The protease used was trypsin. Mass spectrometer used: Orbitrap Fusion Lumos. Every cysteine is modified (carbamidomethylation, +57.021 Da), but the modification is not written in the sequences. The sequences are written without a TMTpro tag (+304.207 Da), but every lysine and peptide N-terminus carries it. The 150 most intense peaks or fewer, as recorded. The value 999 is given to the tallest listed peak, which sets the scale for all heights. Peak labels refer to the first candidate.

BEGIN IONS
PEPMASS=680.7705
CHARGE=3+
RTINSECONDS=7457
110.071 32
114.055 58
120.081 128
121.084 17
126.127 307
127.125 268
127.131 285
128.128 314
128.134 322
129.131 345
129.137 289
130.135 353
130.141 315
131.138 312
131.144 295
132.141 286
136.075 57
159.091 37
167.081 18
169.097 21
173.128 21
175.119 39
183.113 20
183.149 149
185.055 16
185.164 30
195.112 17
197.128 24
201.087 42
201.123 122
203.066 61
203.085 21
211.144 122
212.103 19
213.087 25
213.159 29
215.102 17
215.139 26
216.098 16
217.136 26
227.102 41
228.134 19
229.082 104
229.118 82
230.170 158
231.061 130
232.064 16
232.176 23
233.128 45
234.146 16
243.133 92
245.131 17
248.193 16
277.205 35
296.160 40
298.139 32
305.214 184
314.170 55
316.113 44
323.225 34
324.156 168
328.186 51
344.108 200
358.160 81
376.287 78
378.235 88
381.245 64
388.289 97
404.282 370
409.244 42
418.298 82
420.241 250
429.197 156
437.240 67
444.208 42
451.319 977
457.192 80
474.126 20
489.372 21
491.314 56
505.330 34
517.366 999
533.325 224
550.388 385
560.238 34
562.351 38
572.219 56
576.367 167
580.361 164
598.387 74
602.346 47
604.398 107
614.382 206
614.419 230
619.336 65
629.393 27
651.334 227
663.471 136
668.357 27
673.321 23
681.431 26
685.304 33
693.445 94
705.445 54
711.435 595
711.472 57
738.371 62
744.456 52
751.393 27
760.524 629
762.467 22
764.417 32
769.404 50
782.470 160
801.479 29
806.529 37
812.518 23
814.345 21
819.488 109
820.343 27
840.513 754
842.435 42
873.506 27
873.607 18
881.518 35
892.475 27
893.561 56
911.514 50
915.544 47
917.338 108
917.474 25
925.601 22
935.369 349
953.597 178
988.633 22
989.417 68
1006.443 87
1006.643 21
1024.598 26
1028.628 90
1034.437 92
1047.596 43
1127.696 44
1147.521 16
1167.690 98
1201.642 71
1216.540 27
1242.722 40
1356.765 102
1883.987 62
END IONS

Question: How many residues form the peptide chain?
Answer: The peptide is 13 residues long.

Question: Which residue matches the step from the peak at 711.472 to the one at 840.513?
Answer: A gap of 129.041 fits glutamate (E), residue mass 129.043.

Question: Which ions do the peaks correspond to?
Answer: 126.127 = reporter, 127.125 = reporter, 127.131 = reporter, 128.128 = reporter, 128.134 = reporter, 129.131 = reporter, 129.137 = reporter, 130.135 = reporter, 130.141 = reporter, 131.138 = reporter, 131.144 = reporter, 132.141 = reporter, 305.214 = intact tag, 324.156 = int. PPE, 328.186 = int. LVD, 376.287 = a_1, 404.282 = b_1, 437.240 = int. LPPE, 451.319 = y_1, 489.372 = a_2, 517.366 = b_2, 550.388 = y_2, 614.419 = b_3, 651.334 = int. PPELVD, 663.471 = y_3, 711.472 = b_4, 760.524 = y_4, 762.467 = y_11(2+), 812.518 = a_5, 840.513 = b_5, 873.607 = y_5, 925.601 = a_6, 953.597 = b_6, 988.633 = y_6, 1167.690 = b_8

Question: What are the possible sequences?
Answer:
  VLPPELVDLPLVK (confidence 99%)

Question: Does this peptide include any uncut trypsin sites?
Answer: None present.

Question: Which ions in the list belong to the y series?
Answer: y1, y2, y3, y4, y5, y6 and y11.